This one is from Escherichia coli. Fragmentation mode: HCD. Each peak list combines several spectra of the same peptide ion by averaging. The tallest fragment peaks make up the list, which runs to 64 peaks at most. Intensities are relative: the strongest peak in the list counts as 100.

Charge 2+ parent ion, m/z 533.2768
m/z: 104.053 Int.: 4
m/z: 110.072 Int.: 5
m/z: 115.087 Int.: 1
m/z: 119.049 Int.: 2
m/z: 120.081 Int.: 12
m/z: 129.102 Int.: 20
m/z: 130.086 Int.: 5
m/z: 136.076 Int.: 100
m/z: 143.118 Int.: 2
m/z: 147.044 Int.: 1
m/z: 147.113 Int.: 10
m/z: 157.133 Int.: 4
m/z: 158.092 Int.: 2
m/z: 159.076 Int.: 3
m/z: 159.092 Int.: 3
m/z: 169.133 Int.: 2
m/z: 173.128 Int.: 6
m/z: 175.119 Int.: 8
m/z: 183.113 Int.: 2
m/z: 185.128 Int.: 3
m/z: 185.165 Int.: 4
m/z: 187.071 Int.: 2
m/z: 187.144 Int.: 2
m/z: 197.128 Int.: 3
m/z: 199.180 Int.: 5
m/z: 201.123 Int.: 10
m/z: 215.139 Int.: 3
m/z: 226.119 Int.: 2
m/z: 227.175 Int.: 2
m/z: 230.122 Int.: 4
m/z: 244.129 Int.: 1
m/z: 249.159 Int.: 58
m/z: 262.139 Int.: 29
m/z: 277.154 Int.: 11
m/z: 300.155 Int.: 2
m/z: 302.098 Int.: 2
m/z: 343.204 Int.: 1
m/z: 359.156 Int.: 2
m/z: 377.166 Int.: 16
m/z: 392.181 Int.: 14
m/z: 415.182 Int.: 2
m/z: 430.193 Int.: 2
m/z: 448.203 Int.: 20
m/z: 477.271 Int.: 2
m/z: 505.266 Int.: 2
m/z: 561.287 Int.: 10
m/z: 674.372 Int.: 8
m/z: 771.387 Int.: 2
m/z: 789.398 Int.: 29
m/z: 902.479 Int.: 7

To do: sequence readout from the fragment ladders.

Taking the precursor at m/z 533.2768 with its charge of 2+, we get a neutral mass of 1064.539 Da.

y series, read from the C-terminus, starting from water plus a proton (19.018):
y1 147.113: +128.095 = K
y2 262.139: +115.026 = D
y3 377.166: +115.027 = possibly D
y4 448.203: +71.037 = A
y5 561.287: +113.084 = L/I
y6 674.372: +113.085 = L/I
y7 789.398: +115.026 = D
y8 902.479: +113.081 = L/I
Beyond the last y ion, up to the whole peptide (MH+): 163.07 = Y

Series: b; read from: N-terminus; start: a proton (1.007):
b2 277.154: +276.147 = possibly L/I + Y
b3 392.181: +115.027 = D
b4 505.266: +113.085 = L/I

Partial sequence: YLDLLA(115.027 Da)DK. Each L may be isoleucine.

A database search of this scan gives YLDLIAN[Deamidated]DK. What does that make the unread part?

Gap 115.027 -> N[Deamidated] (115.027)
Whole peptide: calculated 1064.539 Da, measured 1064.539.

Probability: 99%
Marked peaks: 147.113 y1 | 262.139 y2 | 377.166 y3 | 448.203 y4 | 561.287 y5 | 674.372 y6 | 789.398 y7 | 902.479 y8 | 277.154 b2 | 392.181 b3 | 505.266 b4 | 129.102 y1-H2O | 130.086 y1-NH3 | 244.129 y2-H2O | 359.156 y3-H2O | 430.193 y4-H2O | 771.387 y7-H2O | 249.159 a2 | 477.271 a4 | 157.133 internal IA-CO | 159.076 internal AN[Deamidated]-CO | 185.128 internal IA | 187.071 internal AN[Deamidated] | 199.180 internal LI-CO | 227.175 internal LI | 300.155 internal IAN[Deamidated] | 302.098 internal AN[Deamidated]D | 415.182 internal IAN[Deamidated]D | 136.076 imm. Y